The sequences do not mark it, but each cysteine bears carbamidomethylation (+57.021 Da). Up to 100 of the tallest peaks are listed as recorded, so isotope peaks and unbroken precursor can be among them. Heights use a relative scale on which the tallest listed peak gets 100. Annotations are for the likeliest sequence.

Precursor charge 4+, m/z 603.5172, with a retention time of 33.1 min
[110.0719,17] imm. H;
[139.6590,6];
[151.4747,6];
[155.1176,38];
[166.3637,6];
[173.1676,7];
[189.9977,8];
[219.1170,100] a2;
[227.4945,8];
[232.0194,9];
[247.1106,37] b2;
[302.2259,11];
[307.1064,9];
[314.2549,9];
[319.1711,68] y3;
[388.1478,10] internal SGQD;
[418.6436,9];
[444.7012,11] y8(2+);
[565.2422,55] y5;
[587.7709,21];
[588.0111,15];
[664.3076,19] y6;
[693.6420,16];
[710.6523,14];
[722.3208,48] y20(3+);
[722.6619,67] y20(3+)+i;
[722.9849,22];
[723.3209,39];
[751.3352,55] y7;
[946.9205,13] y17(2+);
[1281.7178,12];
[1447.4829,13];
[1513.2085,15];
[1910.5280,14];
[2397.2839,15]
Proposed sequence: M[Oxidation]VSGQDESSDKEITHSVMDSGR
Estimated probability: 90%
Mods: oxidation on M1
Molecular formula: C94H155N29O41S2
Mass error: +0.8 ppm
Share of listed intensity explained: 61%
Bonds covered: 7 of 21
Species: Homo sapiens
Observed mass: 2410.040 Da

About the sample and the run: Species: Homo sapiens. The sample was digested using trypsin. Peptides were fragmented with HCD.